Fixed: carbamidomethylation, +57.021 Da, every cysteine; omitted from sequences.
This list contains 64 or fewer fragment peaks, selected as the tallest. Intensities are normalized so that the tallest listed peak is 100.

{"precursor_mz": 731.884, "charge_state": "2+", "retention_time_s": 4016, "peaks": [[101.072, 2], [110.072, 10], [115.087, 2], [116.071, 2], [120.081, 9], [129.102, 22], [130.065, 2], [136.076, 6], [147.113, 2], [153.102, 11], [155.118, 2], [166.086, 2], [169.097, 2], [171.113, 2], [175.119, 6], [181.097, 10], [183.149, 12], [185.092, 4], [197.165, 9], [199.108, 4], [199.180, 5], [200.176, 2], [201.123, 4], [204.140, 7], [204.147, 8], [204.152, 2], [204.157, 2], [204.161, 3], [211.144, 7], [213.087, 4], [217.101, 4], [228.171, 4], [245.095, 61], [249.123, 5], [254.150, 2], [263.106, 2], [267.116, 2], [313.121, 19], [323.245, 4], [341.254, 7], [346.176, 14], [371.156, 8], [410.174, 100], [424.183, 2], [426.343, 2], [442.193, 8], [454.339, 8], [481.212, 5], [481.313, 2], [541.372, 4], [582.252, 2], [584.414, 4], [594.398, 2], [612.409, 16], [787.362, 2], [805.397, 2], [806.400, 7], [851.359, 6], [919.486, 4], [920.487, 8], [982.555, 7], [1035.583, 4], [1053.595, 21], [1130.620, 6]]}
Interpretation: KVIISAPSADAPM(+15.99)F
Certainty: 98%
Runners-up: -
Formula: C66H107N15O20S | Theoretical neutral mass: 1461.7538 Da | Cleavages seen: 9 of 13 | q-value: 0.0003
Assigned peaks: imm F = 120.081, y1 = 166.086, internal-AP = 169.097, internal-PS = 185.092, a2 = 200.176, internal-IS = 201.123, b2-NH3 = 211.144, internal-PM(+15.99)-CO = 217.101, b2 = 228.171, internal-PM(+15.99) = 245.095, y2-CH4SO = 249.123, y2 = 313.121, b3-H2O = 323.245, b3 = 341.254, y3-CH4SO = 346.176, internal-PSAD = 371.156, y3 = 410.174, a4 = 426.343, internal-PSADA = 442.193, b4 = 454.339, y4 = 481.212, b5 = 541.372, a6 = 584.414, b6-H2O = 594.398, b6 = 612.409, y8-CH4SO = 787.362, y8 = 851.359, b10 = 982.555, b11-H2O = 1035.583, b11 = 1053.595

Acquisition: Enzymatic digestion was performed using trypsin. MS/MS acquired on Q Exactive.